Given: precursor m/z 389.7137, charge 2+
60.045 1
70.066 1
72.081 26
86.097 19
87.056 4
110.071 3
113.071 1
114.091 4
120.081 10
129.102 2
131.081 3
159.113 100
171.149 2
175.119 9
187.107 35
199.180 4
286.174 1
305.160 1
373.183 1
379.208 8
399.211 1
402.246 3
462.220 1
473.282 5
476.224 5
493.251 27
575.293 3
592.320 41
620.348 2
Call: SVVNGFR (secure)
PTMs: none; Calculated mass: 777.4133 Da; Precursor mass error: -0.6 ppm; Intensity explained: 84%; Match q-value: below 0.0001; Protein's organism: Nasonia vitripennis; Stretches of unproven order: S1-V2, G5-F6
Ion assignments: 159.11 a2+; 592.32 y5+; 187.11 b2+; 493.25 y4+; 72.08 imm. V; 120.08 imm. F; 175.12 y1+; 379.21 y3+; 476.22 y4-NH3+; 87.06 imm. N; 575.29 y5-NH3+; 60.05 a1+; 305.16 y2-NH3+; 286.17 b3+

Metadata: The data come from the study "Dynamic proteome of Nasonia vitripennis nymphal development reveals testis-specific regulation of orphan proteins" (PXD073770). The material is from Nasonia vitripennis. Protease: trypsin. Data acquired on Q Exactive HF.